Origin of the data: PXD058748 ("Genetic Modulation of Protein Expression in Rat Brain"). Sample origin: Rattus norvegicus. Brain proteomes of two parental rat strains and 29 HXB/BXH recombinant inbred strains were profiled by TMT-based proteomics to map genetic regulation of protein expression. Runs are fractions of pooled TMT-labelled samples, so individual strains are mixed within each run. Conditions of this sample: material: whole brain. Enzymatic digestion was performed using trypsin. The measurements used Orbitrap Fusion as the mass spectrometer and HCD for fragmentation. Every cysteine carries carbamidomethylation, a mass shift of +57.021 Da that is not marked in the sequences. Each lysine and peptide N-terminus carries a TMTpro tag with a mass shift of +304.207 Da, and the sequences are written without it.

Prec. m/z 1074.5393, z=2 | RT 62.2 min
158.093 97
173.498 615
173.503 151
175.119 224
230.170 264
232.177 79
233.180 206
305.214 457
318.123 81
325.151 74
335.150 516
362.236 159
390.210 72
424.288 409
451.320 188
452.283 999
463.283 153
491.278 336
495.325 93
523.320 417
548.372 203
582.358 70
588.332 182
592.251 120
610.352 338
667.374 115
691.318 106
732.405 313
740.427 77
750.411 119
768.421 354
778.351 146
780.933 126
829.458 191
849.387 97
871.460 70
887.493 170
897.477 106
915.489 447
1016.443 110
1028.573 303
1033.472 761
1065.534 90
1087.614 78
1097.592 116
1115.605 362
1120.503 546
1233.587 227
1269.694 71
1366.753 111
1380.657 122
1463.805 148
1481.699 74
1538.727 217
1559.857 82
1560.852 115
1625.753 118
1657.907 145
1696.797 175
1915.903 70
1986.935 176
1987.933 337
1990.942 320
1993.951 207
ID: FASGTFLSPSASVQECR [0.99]
Mods: only the fixed ones
Elemental formula: C87[13C]7H147N23[15N]2O30S
Intensity explained: 63%
Protein match: Nuclear pore complex protein Nup98-Nup96 (Nup98, P49793)
Protein positions: 1052-1068
Protein's organism: Rattus norvegicus
Measured neutral mass: 2147.064 Da
Order taken from the database: P9-S10, Q14-E15
Fragment ions: b1 at 452.283, y9 at 1033.472, y10 at 1120.503, y2 at 335.150, intact tag at 305.214, b6 at 915.489, b2 at 523.320, a1 at 424.288, b8 at 1115.605, b5 at 768.421, b3 at 610.352, b7 at 1028.573, y11 at 1233.587, y1 at 175.119, y14 at 1538.727, y16 at 1696.797, a6 at 887.493, y6 at 778.351, y12 at 1380.657, y4 at 592.251, b5-H2O at 750.411, y15 at 1625.753, b8-H2O at 1097.592, b4 at 667.374, y9-NH3 at 1016.443, y5 at 691.318, b6-H2O at 897.477, y7 at 849.387, y1-NH3 at 158.093, a2 at 495.325, precursor-H2O++ at 1065.534, y2-NH3 at 318.123, a8 at 1087.614, a5 at 740.427, y13 at 1481.699, a3 at 582.358